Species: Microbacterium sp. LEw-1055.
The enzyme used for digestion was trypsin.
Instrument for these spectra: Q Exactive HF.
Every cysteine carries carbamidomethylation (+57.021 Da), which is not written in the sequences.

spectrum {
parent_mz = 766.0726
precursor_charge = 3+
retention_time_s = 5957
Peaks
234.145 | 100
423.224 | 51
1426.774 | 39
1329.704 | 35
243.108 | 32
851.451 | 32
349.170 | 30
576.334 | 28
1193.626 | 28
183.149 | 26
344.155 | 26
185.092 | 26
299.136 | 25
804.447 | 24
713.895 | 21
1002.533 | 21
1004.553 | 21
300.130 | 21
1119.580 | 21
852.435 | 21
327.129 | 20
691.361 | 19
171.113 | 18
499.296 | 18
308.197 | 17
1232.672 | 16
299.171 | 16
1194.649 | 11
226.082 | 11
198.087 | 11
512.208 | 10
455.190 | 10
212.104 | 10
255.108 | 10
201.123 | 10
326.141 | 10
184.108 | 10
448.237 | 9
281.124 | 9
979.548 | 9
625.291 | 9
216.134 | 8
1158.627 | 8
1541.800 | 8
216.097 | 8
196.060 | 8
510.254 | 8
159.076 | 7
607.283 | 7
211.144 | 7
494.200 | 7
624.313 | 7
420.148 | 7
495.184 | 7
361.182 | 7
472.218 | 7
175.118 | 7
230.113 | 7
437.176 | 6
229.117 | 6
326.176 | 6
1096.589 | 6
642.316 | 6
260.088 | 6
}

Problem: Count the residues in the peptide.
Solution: A total of 22 residues.

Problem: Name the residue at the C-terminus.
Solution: K (lysine).

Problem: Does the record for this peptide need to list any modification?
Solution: No modification to report.

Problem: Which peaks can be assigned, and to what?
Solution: 234.145: y(2) +SK, 349.170: y(3) +D, 448.237: y(4) +V, 576.334: y(5) +K, 691.361: y(6) +D, 804.447: y(7) +L, 1004.553: y(9) +SL, 1119.580: y(10) +D, 1232.672: y(11) +I, 1329.704: y(12) +P, 1426.774: y(13) +P, 713.895: y(13) 2+, 1541.800: y(14) +D, 230.113: b(3) +AGT, 344.155: b(4) +N, 472.218: b(5) +Q, 642.316: b(7) +GI, 216.134: y(2)-H2O, 212.104: b(3)-H2O, 326.141: b(4)-H2O, 327.129: b(4)-NH3, 455.190: b(5)-NH3, 512.208: b(6)-NH3, 624.313: b(7)-H2O, 625.291: b(7)-NH3, 159.076: internal-GT, 171.113: internal-GI, 183.149: internal-PI-CO, 198.087: internal-TN-H2O, 201.123: internal-SL, 211.144: internal-PI, 216.097: internal-TN, 229.117: internal-ID, 243.108: internal-NQ, 299.171: internal-QGI, 300.130: internal-NQG, 308.197: internal-PPI, 423.224: internal-IDPP, 510.254: internal-PPIDS

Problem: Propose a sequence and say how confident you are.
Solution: AGTNQGIIDPPIDSLLDKVDSK
Chance of being right: 99%

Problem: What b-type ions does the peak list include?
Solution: b3, b4, b5 and b7.

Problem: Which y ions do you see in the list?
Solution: y2, y3, y4, y5, y6, y7, y9, y10, y11, y12, y13 and y14.

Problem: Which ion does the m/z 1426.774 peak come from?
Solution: The peak at m/z 1426.774 is assigned to y(13), which represents the last 13 residues (PPIDSLLDKVDSK), charge 1+.